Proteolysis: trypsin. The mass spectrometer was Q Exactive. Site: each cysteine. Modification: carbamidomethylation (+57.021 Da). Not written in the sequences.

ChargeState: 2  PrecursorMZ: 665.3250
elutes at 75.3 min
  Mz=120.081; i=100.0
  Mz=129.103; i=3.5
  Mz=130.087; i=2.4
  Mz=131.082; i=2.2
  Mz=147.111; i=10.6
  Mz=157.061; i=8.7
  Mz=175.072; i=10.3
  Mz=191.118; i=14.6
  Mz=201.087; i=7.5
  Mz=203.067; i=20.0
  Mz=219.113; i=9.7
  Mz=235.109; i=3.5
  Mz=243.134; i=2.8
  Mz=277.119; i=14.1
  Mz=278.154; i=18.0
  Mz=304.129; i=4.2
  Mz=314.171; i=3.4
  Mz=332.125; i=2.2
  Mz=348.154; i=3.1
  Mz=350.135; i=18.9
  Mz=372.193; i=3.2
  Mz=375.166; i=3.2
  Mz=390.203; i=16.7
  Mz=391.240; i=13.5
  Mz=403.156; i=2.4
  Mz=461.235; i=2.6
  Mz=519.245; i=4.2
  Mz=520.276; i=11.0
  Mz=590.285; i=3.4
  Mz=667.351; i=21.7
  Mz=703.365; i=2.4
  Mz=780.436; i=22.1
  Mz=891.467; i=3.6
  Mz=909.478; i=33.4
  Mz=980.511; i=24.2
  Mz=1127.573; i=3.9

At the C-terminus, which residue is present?
Lysine, i.e. K.

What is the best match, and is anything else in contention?
#1 SDFAELFEIMK (0.99)

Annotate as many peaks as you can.
imm. F at 120.081; y_1-H2O at 129.103; y_1-NH3 at 130.087; y_1 at 147.111; a_2 at 175.072; internal FA-CO at 191.118; internal AE at 201.087; b_2 at 203.067; internal FA at 219.113; internal EL at 243.134; internal FE at 277.119; y_2 at 278.154; internal AEL at 314.171; b_3-H2O at 332.125; internal FAE at 348.154; b_3 at 350.135; internal ELF-H2O at 372.193; internal ELF at 390.203; y_3 at 391.240; b_4-H2O at 403.156; internal ELFE at 519.245; y_4 at 520.276; y_5 at 667.351; y_6 at 780.436; y_7-H2O at 891.467; y_7 at 909.478; y_8 at 980.511; y_9 at 1127.573

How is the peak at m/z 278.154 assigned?
Peak at m/z 278.154, assigned y_2: the last 2 residues (MK), charge 1+.